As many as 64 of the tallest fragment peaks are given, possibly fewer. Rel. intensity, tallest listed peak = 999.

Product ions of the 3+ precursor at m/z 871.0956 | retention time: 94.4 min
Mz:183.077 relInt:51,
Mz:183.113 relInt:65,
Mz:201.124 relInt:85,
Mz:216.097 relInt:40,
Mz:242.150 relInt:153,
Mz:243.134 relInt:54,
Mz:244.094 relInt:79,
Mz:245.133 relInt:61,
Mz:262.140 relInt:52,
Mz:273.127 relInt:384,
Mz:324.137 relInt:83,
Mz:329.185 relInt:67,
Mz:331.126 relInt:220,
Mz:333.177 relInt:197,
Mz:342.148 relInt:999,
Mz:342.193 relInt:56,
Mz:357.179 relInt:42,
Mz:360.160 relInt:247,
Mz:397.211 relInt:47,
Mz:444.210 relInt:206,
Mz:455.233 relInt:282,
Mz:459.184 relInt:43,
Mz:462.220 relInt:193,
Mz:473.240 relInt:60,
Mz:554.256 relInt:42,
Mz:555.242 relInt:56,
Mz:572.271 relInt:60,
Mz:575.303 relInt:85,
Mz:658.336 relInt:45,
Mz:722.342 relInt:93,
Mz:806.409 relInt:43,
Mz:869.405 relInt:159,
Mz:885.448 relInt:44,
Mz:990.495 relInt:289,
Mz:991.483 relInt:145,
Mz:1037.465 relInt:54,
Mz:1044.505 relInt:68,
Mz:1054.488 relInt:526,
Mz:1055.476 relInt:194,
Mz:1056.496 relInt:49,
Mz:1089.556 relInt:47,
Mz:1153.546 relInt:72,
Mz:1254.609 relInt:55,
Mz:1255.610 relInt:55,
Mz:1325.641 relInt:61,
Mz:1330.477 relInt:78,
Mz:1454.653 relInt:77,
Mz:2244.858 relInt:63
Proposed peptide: (fo)-MISLQSDQLLEATVGQFM(ox)IEADK (probable)
Modifications: formylation on the N-terminus and oxidation on M18; Error: +3.5 ppm; Matched intensity: 83%; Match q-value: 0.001; Protein: Cyclic di-AMP receptor B (darB, O31698); Location: 1-23; Precursor neutral mass: 2610.265 Da
Fragment annotation: IS-H2O internal (183.11), IS internal (201.12), QS internal (216.10), LQ internal (242.15), LE internal (243.13), DQ internal (244.09), a2+ (245.13), y2+ (262.14), b2+ (273.13), SLQ internal (329.19), QSD internal (331.13), y3+ (333.18), b3-H2O+ (342.15), DQL internal (357.18), b3+ (360.16), y4-H2O+ (444.21), b4-H2O+ (455.23), QSDQ internal (459.18), y4+ (462.22), b4+ (473.24), y5+ (575.30), y6-CH4SO+ (658.34), y6+ (722.34), y7+ (869.41), y9-CH4SO+ (990.50), y9-NH3+ (1037.47), b9+ (1044.51), y9+ (1054.49), y10-CH4SO+ (1089.56), y10+ (1153.55), y11+ (1254.61), y11+ iso1 (1255.61), y12+ (1325.64)

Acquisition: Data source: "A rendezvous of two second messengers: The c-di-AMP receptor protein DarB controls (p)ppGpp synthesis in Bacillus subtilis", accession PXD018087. Sample origin: Bacillus subtilis subsp. subtilis str. 168. Sample conditions: strain: 168; material: affinity pull-down eluate; extract: SDS-PAGE gel band, in-gel trypsin digest. Protein cleavage by trypsin. These are HCD spectra.